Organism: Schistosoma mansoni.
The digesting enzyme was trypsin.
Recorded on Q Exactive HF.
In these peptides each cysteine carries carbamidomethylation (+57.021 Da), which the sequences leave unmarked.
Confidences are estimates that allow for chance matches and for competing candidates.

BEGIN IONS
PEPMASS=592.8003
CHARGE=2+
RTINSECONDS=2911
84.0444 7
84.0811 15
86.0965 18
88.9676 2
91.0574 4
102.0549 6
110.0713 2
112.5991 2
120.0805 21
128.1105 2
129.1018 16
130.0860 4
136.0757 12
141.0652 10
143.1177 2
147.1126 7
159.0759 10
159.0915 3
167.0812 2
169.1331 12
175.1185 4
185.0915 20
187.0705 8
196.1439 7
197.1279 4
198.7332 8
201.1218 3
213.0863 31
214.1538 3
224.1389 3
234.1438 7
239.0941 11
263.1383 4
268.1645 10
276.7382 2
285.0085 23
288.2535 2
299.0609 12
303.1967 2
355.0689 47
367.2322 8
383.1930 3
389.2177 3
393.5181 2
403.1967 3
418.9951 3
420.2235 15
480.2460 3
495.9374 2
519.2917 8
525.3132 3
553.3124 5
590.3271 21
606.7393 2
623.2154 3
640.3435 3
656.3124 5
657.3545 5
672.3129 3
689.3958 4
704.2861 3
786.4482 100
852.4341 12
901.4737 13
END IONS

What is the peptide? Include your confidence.
GEPDPVAVWSK 0.99

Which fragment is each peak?
immonium E-H2O at 84.0444 | immonium K-NH3 at 84.0811 | immonium E at 102.0549 | y1-H2O at 129.1018 | y1-NH3 at 130.0860 | y1 at 147.1126 | a2 at 159.0759 | immonium W at 159.0915 | b2 at 187.0705 | y2 at 234.1438 | PVA internal at 268.1645 | PVAV internal at 367.2322 | DPVA internal at 383.1930 | y3-NH3 at 403.1967 | y3 at 420.2235 | PDPVA internal at 480.2460 | y4 at 519.2917 | PVAVW internal at 553.3124 | y5 at 590.3271 | PVAVWS internal at 640.3435 | y6 at 689.3958 | y7 at 786.4482 | y8 at 901.4737

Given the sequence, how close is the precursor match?
Calculated m/z: 592.8009; error: -1.1 ppm.

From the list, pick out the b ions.
b2.

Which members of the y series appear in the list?
y1, y2, y3, y4, y5, y6, y7 and y8.